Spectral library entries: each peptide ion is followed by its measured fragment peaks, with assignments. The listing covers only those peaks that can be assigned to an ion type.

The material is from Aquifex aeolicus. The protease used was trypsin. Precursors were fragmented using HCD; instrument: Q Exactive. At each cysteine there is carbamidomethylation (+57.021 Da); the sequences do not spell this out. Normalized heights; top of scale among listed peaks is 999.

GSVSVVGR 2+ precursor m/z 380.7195
158.092	43	y1-NH3
159.113	55	SV-CO internal
175.119	179	y1
187.108	72	SV internal
215.115	54	y2-NH3
226.119	107	b3-H2O
232.141	46	y2
313.150	41	b4-H2O
331.209	210	y3
430.278	236	y4
500.281	40	y5-NH3
517.310	999	y5
616.379	142	y6
P(correct): 0.99

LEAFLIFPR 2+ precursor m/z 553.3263
175.119	139	y1
199.180	101	LI-CO internal
215.139	676	a2
227.176	52	LI internal
233.164	56	FL-CO internal
243.134	755	b2
255.145	70	y2-NH3
261.158	84	FL internal
272.173	112	y2
314.170	284	b3
332.198	63	AFL internal
348.155	63	EAF internal
402.210	61	y3-NH3
419.239	370	y3
433.242	58	a4
461.236	74	b4
532.323	533	y4
645.410	537	y5
792.480	405	y6
863.509	999	y7
992.554	265	y8
P(correct): 0.99

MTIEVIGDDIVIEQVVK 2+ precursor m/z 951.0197
185.164	52	VI-CO internal
187.144	51	TI-CO internal
197.128	49	TI-H2O internal
205.099	95	a2
213.158	41	VI internal
215.085	188	b2-H2O
215.139	121	TI internal
229.117	67	EV internal
233.095	177	b2
243.134	227	IE internal
246.181	42	y2
328.168	282	b3-H2O
342.202	174	IEV internal
344.180	131	TIE internal
346.179	102	b3
401.167	53	IGDD internal
443.249	124	TIEV internal
447.226	88	a4
457.210	40	b4-H2O
473.308	128	y4
475.221	511	b4
546.295	76	a5
556.278	210	b5-H2O
574.289	310	b5
602.349	205	y5
669.364	75	b6-H2O
687.366	42	b6
715.436	163	y6
814.499	163	y7
927.588	92	y8
1042.609	100	y9
1157.641	184	y10
1214.661	999	y11
1327.746	726	y12
1426.809	171	y13
1427.810	195	y13 isotope
1555.859	147	y14
P(correct): 0.99

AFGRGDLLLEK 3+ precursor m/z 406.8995
191.118	763	a2
199.180	135	LL-CO internal
214.131	18	GR internal
215.138	71	LE-CO internal
219.112	65	b2
227.175	92	LL internal
243.134	75	LE internal
251.665	18	y4(2+)
258.145	437	y2-H2O
276.155	293	y2
386.178	145	GRGD internal
389.239	311	y3
472.275	24	b9(2+)
491.788	34	y9-H2O(2+)
492.287	39	y9-H2O(2+) isotope
500.793	999	y9(2+)
502.325	107	y4
565.324	49	y10-H2O(2+)
565.817	23	y10-NH3(2+)
574.326	757	y10(2+)
604.283	183	b6
615.405	58	y5
717.366	161	b7
787.452	39	y7
802.455	18	a8
830.450	56	b8
P(correct): 0.99